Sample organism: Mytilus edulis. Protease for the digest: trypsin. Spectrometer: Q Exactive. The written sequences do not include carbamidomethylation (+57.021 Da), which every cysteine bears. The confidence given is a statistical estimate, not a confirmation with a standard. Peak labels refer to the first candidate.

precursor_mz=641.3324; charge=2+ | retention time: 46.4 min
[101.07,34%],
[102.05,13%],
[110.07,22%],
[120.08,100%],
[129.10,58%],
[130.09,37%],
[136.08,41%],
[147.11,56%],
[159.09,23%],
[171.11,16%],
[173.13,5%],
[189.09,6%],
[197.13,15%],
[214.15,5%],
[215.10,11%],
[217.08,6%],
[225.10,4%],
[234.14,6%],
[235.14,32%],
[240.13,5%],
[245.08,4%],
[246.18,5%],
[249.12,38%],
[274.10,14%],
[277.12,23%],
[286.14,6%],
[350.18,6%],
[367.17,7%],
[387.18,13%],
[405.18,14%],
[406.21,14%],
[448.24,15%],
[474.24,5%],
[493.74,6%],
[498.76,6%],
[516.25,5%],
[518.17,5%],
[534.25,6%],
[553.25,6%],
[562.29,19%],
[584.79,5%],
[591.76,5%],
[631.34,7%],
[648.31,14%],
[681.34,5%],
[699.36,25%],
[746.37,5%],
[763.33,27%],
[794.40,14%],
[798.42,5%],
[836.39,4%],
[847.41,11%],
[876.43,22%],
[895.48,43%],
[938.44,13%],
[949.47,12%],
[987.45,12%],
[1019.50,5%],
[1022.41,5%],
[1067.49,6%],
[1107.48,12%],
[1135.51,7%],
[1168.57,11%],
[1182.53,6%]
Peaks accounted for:
imm. H: 110.07
y1-H2O: 129.10
y1-NH3: 130.09
y1: 147.11
imm. W: 159.09
b2: 171.11
internal-GDT: 274.10
b3: 286.14
y6++: 350.18
internal-HSAA: 367.17
b4: 387.18
y8++: 448.24
y9++: 498.76
y5: 562.29
y11++: 584.79
y6-H2O: 681.34
y6: 699.36
y7: 798.42
y8: 895.48
b10: 949.47
y11: 1168.57
Rank 1: IGDTPVHSAAWK [very high, 99%]
Modified residues: none
Monoisotopic mass: 1280.6513 Da
Error: -0.8 ppm
Matched intensity: 41%
Bond coverage: 9 of 11
Protein's organism: Mytilus edulis
Order taken from the database: S8-A10
Probably co-isolated: FEQIDNQCVK [z=2] - y2 246.18, b2 277.12, b3 405.18, y3 406.21, y5 648.31, y7 876.43